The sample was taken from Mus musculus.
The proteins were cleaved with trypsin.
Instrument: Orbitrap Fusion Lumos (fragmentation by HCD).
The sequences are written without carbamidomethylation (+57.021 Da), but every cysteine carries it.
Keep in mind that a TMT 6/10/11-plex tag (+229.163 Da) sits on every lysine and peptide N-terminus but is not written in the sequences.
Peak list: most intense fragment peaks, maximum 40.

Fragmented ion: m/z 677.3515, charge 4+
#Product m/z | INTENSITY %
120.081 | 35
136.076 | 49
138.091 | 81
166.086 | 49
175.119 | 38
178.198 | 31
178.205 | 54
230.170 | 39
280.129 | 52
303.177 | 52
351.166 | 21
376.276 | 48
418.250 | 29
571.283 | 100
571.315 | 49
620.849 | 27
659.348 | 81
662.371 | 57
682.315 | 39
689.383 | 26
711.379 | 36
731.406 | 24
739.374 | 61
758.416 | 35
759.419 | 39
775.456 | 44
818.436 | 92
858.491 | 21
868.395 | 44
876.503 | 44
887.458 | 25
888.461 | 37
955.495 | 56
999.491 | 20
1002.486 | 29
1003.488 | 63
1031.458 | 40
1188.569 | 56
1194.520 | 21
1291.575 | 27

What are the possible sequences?
* TSPFLTHQVFNSYHSETNLVR | confident

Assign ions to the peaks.
mz,ion
175.119,y1
731.406,y6
818.436,y7
955.495,y8
418.250,b2
662.371,b4
775.456,b5
876.503,b6
571.315,b8++
620.849,b9++
858.491,b6-H2O
120.081,imm(F)
136.076,imm(Y)
230.170,tag ion

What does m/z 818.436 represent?
m/z 818.436 is identified as y7, representing the last 7 residues (SETNLVR), charge 1+.